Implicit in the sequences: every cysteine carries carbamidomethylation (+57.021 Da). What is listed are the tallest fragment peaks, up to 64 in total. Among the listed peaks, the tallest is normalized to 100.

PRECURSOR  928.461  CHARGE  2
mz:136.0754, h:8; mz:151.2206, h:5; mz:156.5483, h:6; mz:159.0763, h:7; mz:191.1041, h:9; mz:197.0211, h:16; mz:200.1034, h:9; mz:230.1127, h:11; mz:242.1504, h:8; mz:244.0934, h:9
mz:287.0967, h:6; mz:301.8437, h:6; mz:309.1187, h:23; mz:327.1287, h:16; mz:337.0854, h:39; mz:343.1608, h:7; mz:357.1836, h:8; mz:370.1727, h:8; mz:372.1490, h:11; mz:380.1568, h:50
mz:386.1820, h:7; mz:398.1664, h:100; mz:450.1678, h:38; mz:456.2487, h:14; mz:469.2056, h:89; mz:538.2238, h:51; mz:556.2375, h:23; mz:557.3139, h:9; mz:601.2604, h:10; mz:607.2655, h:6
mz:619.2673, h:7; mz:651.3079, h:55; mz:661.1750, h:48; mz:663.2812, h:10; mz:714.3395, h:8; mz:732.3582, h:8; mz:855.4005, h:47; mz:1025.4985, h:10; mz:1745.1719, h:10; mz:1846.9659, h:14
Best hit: (pyro)-QQSAASLWVAVLQDQGTA
Posterior probability: 99%
Alternatives: none found
Modified residues: cyclisation to pyroglutamate on the N-terminus
Calculated mass: 1854.9112 Da
Explained intensity: 70%
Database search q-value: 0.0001
Source protein: Glycoside hydrolase family 76 protein (SMACR_00173, A0A8S8ZCU4)
Location: 359-376
Precursor neutral mass: 1854.907 Da
Order not fixed by the main ion series: Q1-S3, L7-W8, V9-A10, Q13-G16, T17-A18
Fragment ions: 159.0763 (int SA), 191.1041 (y2), 230.1127 (y3-18), 242.1504 (int LQ), 244.0934 (int QD), 309.1187 (b3-18), 327.1287 (b3), 370.1727 (a4), 372.1490 (int QDQ), 380.1568 (b4-18), 398.1664 (b4), 456.2487 (int VLQD), 469.2056 (b5), 538.2238 (b6-18), 556.2375 (b6), 601.2604 (y6-18), 619.2673 (y6), 651.3079 (b7-18), 714.3395 (y7-18), 732.3582 (y7), 855.4005 (b8), 1025.4985 (b10)

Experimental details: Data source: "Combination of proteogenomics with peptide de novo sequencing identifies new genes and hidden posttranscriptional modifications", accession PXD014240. Organism(s): Sordaria macrospora. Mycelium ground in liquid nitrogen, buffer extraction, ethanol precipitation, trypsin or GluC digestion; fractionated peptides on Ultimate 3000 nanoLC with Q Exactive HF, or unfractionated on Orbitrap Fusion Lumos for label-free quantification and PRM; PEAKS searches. Experimental condition: strain: R19027 (wild type); genotype: wild type; genome: PRJNA391581; material: mycelium; time: 7 days; medium: BMM liquid medium; method: trypsin digestion, pH 8. The digesting enzyme was trypsin.